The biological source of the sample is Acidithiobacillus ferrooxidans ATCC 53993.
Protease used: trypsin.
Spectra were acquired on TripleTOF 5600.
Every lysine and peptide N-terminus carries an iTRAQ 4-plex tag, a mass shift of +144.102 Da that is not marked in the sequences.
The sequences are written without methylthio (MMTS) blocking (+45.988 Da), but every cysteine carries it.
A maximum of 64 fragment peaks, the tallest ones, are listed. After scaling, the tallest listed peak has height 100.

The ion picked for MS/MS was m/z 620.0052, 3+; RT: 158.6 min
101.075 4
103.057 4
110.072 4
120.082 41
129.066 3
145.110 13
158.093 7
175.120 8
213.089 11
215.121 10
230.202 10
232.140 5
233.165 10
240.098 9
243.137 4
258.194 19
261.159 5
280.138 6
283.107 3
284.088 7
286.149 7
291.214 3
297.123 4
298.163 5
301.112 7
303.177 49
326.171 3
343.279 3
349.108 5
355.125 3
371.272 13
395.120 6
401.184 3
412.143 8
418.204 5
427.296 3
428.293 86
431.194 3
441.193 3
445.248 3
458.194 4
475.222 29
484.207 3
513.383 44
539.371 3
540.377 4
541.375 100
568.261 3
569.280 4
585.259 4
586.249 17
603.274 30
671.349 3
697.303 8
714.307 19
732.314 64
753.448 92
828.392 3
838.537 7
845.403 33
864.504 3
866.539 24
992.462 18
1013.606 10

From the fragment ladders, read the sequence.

The precursor, m/z 620.0052 with charge state 3+, has neutral mass 1856.994 Da.

The y-ion series, read from the C-terminus, with a start of 19.018 (water plus a proton):
y1 175.120: +156.102 = R
y2 232.140: +57.020 = G
y3 303.177: +71.037 = A
y4 418.204: +115.027 = D
y5 475.222: +57.018 = G
y6 603.274: +128.052 = Q
y7 732.314: +129.040 = E
y8 845.403: +113.089 = L/I
y9 992.462: +147.059 = F
Gap from the last y ion to MH+: 865.54 = a stretch of undetermined residues

b series from the N-terminal end, starting value H+ (1.007):
b1 258.194: +257.187 = L/I with the terminal +144.10
b2 371.272: +113.078 = L/I
b3 428.293: +57.021 = G
b4 541.375: +113.082 = L/I
b6 753.448: +212.073 = a gap that could be D + P
b7 866.539: +113.091 = L/I
b8 1013.606: +147.067 = F

So far the sequence reads LLGL(212.073 Da)LFLEQGDAGR, with masses in place of the unread parts. Each L may be isoleucine.

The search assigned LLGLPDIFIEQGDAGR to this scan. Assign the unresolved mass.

The gap of 212.073 is PD, calculated 212.080.
The whole peptide comes to 1857.012 Da, against 1856.994 measured.

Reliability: 0.99
Fragment assignments: 175.120 y1, 232.140 y2, 303.177 y3, 418.204 y4, 475.222 y5, 603.274 y6, 732.314 y7, 845.403 y8, 992.462 y9, 258.194 b1, 371.272 b2, 428.293 b3, 541.375 b4, 753.448 b6, 866.539 b7, 1013.606 b8, 158.093 y1-NH3, 286.149 y3-NH3, 401.184 y4-NH3, 458.194 y5-NH3, 585.259 y6-H2O, 586.249 y6-NH3, 714.307 y7-H2O, 828.392 y8-NH3, 230.202 a1, 343.279 a2, 513.383 a4, 129.066 AG internal, 233.165 IF-CO internal, 261.159 IF internal, 301.112 QGD internal, 120.082 F immonium